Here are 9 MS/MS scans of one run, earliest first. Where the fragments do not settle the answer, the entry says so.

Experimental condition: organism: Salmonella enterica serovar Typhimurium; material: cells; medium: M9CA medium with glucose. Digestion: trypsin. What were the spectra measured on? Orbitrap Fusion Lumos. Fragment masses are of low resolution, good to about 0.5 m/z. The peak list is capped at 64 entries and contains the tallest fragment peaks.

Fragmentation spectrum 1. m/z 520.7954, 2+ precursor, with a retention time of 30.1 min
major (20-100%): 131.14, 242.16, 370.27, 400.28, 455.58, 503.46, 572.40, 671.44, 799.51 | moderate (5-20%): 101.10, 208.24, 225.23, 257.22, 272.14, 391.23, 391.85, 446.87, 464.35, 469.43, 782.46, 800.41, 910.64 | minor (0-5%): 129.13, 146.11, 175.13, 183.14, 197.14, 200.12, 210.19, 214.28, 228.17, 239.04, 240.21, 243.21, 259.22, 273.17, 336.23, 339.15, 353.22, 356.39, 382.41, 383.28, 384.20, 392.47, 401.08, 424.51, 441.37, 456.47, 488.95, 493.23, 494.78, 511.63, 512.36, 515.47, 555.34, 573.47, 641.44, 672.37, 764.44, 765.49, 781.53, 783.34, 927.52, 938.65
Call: LQQVGDKPR, good, 90%
Modifications: none
Peak labels:
  175.13 y1
  272.14 y2
  400.28 y3
  515.47 y4
  572.40 y5
  671.44 y6
  799.51 y7
  927.52 y8
  464.35 y8++
  242.16 b2
  370.27 b3
  469.43 b4
  641.44 b6
  382.41 y3-H2O
  781.53 y7-H2O
  782.46 y7-NH3
  391.23 y7-H2O++
  225.23 b2-NH3
  353.22 b3-NH3
  214.28 a2
  441.37 a4
  401.08 y3 M+1
  573.47 y5 M+1
  672.37 y6 M+1
  783.34 y7-NH3 M+1
  800.41 y7 M+1

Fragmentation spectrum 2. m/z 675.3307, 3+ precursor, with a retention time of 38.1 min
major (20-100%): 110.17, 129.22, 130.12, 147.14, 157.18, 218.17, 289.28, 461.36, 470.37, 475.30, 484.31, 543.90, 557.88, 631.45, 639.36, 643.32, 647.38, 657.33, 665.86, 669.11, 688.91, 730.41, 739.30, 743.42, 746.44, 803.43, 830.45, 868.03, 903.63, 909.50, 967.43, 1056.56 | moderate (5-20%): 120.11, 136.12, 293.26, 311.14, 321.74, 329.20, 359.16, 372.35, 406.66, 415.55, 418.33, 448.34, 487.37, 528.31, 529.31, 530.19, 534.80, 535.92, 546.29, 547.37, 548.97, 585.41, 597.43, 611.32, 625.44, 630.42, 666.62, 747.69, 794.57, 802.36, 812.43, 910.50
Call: RYGAHGTSHFYVTQEAAK at M+1, good, 90%
Modifications: none
Peak labels:
  147.14 y1
  218.17 y2
  289.28 y3
  418.33 y4
  546.29 y5
  647.38 y6
  746.44 y7
  909.50 y8
  1056.56 y9
  597.43 y10++
  461.36 y12+++
  448.34 b4
  585.41 b5
  293.26 b5++
  321.74 b6++
  743.42 b7
  830.45 b8
  967.43 b9
  484.31 b9++
  557.88 b10++
  639.36 b11++
  688.91 b12++
  739.30 b13++
  803.43 b14++
  868.03 b15++
  903.63 b16++
  528.31 y5-H2O
  359.16 b3-H2O
  812.43 b8-H2O
  475.30 b9-H2O++
  548.97 b10-H2O++
  730.41 b13-H2O++
  794.57 b14-H2O++
  129.22 a1 or y1-H2O
  372.35 b7++ or b10+++
  630.42 b11-H2O++ or y6-NH3
  669.11 precursor-H2O+++
  110.17 imm(H)
  120.11 imm(F)
  136.12 imm(Y)
  910.50 y8 M+1

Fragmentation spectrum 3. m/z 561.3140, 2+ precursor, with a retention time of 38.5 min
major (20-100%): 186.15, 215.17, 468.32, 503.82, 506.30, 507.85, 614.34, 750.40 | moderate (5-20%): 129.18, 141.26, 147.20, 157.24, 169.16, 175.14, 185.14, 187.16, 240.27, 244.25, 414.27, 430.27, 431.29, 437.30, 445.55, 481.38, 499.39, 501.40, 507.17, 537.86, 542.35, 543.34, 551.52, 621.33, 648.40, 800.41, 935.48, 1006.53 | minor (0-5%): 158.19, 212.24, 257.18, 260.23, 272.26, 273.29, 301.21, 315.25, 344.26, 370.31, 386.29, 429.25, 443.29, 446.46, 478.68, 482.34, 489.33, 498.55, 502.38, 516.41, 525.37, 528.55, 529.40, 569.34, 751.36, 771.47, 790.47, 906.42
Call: no reliable match

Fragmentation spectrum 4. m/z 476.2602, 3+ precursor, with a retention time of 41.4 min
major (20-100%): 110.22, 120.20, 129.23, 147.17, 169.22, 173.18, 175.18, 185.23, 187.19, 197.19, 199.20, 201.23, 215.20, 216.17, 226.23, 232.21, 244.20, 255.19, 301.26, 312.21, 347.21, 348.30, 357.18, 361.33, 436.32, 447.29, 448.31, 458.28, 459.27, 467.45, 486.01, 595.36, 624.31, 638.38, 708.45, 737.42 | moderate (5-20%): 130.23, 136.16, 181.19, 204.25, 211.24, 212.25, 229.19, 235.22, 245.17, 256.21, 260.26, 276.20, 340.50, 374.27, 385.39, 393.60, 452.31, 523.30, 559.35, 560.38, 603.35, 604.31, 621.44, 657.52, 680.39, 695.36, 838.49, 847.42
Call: no confident match

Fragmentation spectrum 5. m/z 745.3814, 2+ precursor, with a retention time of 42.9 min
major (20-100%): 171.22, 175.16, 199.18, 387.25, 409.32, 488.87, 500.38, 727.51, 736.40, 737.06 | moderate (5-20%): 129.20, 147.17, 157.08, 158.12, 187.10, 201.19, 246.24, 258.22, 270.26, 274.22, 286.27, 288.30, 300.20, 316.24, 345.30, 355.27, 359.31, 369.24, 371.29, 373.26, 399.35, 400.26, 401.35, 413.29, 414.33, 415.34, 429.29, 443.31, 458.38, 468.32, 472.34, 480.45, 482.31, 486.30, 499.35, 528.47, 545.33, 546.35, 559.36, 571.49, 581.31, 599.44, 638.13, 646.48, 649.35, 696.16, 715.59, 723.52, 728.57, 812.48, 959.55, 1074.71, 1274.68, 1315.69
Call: VVAEDFYTRPHR, good, 95%
Modifications: none
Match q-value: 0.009
Peak labels:
  175.16 y1
  409.32 y3
  415.34 y6++
  488.87 y7++
  546.35 y8++
  646.48 y10++
  696.16 y11++
  199.18 b2
  270.26 b3
  399.35 b4
  1315.69 b11
  157.08 y1-H2O
  812.48 y6-NH3
  959.55 y7-NH3
  1274.68 y10-NH3
  171.22 a2
  371.29 a4
  486.30 a5
  736.40 precursor-H2O++

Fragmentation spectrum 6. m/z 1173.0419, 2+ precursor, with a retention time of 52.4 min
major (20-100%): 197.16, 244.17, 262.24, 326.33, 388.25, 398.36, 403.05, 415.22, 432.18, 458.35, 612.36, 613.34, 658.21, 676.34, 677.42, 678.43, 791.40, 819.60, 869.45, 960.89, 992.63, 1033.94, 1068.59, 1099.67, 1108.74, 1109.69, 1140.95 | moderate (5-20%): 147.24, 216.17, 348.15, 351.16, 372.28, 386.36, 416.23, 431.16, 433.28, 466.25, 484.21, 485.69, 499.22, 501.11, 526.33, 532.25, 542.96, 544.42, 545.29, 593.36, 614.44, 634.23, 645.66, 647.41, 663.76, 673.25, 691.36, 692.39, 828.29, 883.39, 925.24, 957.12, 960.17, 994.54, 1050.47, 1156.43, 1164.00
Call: unknown

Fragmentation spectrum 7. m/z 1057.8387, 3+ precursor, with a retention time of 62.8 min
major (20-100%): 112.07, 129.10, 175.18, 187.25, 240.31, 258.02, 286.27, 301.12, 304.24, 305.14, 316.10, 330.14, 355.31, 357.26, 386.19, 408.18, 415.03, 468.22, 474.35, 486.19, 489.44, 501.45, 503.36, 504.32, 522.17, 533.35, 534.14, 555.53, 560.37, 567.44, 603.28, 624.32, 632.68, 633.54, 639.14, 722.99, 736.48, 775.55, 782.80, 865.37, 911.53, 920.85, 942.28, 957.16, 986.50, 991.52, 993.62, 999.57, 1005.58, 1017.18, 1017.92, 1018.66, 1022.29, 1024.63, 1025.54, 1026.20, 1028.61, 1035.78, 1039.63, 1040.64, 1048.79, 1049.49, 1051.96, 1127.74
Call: unassigned

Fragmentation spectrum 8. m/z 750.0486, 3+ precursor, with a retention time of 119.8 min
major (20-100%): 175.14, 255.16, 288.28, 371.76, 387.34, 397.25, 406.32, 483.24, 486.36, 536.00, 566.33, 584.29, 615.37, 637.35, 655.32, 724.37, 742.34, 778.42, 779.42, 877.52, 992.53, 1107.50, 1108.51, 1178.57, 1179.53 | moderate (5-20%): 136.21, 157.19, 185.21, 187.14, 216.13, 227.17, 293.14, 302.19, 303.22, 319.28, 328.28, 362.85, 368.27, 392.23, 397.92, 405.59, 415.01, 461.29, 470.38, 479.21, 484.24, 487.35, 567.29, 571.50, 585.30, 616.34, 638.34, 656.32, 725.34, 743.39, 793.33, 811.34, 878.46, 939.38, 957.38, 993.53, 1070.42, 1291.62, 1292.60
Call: no reliable match

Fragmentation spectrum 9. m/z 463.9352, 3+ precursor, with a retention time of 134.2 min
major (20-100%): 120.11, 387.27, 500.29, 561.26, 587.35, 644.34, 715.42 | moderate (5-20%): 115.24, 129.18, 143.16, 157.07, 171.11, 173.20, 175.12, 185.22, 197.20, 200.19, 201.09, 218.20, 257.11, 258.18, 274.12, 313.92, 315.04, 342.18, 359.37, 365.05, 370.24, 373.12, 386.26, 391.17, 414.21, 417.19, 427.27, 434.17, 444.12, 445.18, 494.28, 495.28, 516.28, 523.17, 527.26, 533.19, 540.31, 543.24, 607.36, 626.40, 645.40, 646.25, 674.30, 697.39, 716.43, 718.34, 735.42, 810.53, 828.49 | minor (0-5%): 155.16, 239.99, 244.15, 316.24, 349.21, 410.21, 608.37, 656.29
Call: no reliable match